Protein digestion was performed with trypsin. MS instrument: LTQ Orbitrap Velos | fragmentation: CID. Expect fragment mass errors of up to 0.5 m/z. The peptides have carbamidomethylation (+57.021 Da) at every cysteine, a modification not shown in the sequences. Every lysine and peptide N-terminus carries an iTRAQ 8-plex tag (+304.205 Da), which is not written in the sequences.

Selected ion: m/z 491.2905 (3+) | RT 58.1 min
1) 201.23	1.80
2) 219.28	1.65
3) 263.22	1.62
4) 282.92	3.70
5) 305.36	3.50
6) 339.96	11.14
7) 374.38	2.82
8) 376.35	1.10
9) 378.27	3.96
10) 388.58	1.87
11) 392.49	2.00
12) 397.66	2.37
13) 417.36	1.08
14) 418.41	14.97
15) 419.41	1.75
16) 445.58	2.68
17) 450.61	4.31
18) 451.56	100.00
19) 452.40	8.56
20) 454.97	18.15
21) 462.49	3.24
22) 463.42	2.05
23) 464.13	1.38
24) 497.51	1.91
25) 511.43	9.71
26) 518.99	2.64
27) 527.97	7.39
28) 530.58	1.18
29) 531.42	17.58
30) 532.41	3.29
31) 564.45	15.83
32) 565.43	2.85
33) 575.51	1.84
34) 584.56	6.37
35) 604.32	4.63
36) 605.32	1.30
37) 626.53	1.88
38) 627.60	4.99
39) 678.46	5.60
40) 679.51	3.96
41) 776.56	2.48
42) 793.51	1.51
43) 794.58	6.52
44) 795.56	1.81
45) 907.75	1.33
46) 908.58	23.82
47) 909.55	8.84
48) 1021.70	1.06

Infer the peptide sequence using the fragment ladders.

Charge 3+ and m/z 491.2905 put the neutral mass of the precursor at 1470.850 Da.

We read the y series from the C-terminus, starting from water plus a proton (19.018):
y1 451.56: +432.54 = K(+304.21)
y2 564.45: +112.89 = L/I
y4 794.58: +230.13 = a mass that would fit D + D, or E + T, or M + V
Delta mass, final y ion to intact peptide (MH+): 677.28 = an open gap

b ladder, read from the N-terminal end, beginning with a proton (1.007):
b1 418.41: +417.40 = L/I with the terminal +304.21
b2 531.42: +113.01 = L/I
b3 678.46: +147.04 = tentatively F, or M(+15.99)
b4 793.51: +115.05 = D
b5 908.58: +115.07 = D
Gap from the last b ion to MH+ - H2O: 545.27 = a mass that would fit K(+304.21) + L/I

Sequence with mass gaps: LL<gap 147.04>DDLK. L stands for leucine or isoleucine, which have the same mass.

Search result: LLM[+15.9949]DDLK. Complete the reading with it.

- M[+15.9949]: calculated 147.035, observed 147.04
Calculated mass 1470.858 Da; observed 1470.850 Da.

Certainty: firm
Explained peaks: y1 (451.56); y2 (564.45); y2 2+ (282.92); y4 (794.58); y6 2+ (527.97); b1 (418.41); b2 (531.42); b3 (678.46); b3 2+ (339.96); b4 (793.51); b5 (908.58); b5 2+ (454.97); b6 2+ (511.43); y4-H2O (776.56); y5-H2O 2+ (462.49); y6-H2O 2+ (518.99); b1 M+1 (419.41); y1 M+1 (452.40); b2 M+1 (532.41); y2 M+1 (565.43); y4 M+1 (795.56); b5 M+1 (909.55)